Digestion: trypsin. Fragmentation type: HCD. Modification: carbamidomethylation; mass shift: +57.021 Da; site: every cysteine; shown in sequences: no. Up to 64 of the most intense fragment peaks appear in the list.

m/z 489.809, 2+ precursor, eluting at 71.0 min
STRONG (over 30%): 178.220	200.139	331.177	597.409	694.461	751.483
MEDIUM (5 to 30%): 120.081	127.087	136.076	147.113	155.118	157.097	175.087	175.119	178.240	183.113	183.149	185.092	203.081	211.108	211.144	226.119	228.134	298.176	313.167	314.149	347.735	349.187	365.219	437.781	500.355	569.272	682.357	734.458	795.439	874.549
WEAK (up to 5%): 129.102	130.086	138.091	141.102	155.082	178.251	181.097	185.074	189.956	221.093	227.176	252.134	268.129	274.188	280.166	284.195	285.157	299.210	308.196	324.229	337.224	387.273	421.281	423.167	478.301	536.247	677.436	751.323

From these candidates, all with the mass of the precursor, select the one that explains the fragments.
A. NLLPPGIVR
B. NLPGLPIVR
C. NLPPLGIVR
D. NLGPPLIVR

Answer: D

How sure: 99%
Fragment assignments:
m/z 175.119: y1
m/z 274.188: y2
m/z 387.273: y3
m/z 500.355: y4
m/z 597.409: y5
m/z 299.210: y5(2+)
m/z 694.461: y6
m/z 347.735: y6(2+)
m/z 751.483: y7
m/z 228.134: b2
m/z 285.157: b3
m/z 677.436: y6-NH3
m/z 734.458: y7-NH3
m/z 211.108: b2-NH3
m/z 268.129: b3-NH3
m/z 200.139: a2
m/z 127.087: int. GP-CO
m/z 155.082: int. GP
m/z 183.149: int. PL-CO
m/z 211.144: int. PL
m/z 227.176: int. LI
m/z 252.134: int. GPP
m/z 308.196: int. PPL
m/z 324.229: int. PLI
m/z 365.219: int. LGPP
m/z 421.281: int. PPLI